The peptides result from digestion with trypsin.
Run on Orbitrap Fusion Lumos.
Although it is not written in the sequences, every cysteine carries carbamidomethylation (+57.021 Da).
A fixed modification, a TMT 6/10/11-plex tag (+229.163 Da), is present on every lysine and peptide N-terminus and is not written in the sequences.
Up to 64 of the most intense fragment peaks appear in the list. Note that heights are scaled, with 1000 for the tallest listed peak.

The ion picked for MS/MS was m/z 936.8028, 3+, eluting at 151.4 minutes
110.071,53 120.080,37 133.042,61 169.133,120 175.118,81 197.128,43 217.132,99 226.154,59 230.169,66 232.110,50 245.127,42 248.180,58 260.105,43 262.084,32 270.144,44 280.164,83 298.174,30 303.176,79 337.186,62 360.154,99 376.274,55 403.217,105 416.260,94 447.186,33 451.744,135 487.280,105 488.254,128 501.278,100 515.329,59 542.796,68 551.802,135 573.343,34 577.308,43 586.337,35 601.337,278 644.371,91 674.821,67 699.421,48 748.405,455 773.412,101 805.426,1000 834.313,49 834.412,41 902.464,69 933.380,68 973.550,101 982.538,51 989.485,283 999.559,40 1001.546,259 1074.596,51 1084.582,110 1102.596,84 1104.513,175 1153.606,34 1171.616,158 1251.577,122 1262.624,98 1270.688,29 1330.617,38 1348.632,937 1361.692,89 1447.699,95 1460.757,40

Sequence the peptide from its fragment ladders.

The precursor at m/z 936.8028, charge 3+, has a neutral mass of 2807.387 Da.

Starting from water plus a proton (19.018), the y series reads from the C-terminus:
y1 175.118: +156.100 = R
y2 303.176: +128.058 = Q
y3 416.260: +113.084 = L/I
y4 515.329: +99.069 = V
y5 644.371: +129.042 = E
y6 773.412: +129.041 = E
y8 989.485: +216.073 = perhaps D + T, or E + S (order unknown)
y9 1104.513: +115.028 = D
y10 1251.577: +147.064 = F
y11 1348.632: +97.055 = P
y12 1447.699: +99.067 = V
Remainder from the last y ion to MH+: 1360.69 = a gap, not read here

b series from the N-terminal end, starting value H+ (1.007):
b2 488.254: +487.247 = tentatively E + E, after taking off the terminal +229.16
b3 601.337: +113.083 = L/I
b4 748.405: +147.068 = F
b5 805.426: +57.021 = G
b7 1001.546: +196.120 = perhaps P + V (order unknown)
b8 1102.596: +101.050 = T
b9 1262.624: +160.028 = C(+57.02)
b10 1361.692: +99.068 = V
b11 1460.757: +99.065 = V

From these steps alone: [gap 487.247]LFG[gap 196.120]TCVVPFD[gap 216.073]EEVLQR. Each L may be isoleucine.

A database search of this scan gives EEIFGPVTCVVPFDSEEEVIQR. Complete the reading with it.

(+229.16)-EE accounts for the 487.247 gap (calc. 487.248).
PV accounts for the 196.120 gap (calc. 196.121).
SE accounts for the 216.073 gap (calc. 216.075).
Calculated mass 2807.389 Da; observed 2807.387 Da.

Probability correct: 99%
Matched peaks:
- 805.426: b5+
- 1348.632: y11+
- 748.405: b4+
- 989.485: y8+
- 601.337: b3+
- 1001.546: b7+
- 1104.513: y9+
- 488.254: b2+
- 1251.577: y10+
- 169.133: int PV-CO
- 1084.582: b8-H2O+
- 773.412: y6+
- 973.550: a7+
- 360.154: int PFD
- 217.132: int PF-CO
- 1262.624: b9+
- 1447.699: y12+
- 416.260: y3+
- 644.371: y5+
- 1361.692: b10+
- 1102.596: b8+
- 280.164: int PVT-H2O
- 175.118: y1+
- 303.176: y2+
- 674.821: y11++
- 230.169: cleaved tag
- 133.042: Imm-C(cam)
- 515.329: y4+
- 1074.596: a8+
- 232.110: int CV-CO
- 197.128: int PV
- 260.105: int CV
- 245.127: int PF
- 1460.757: b11+
- 1330.617: y11-H2O+
- 120.080: Imm-F
- 573.343: a3+
- 447.186: int PFDS
- 262.084: int TC
- 298.174: int PVT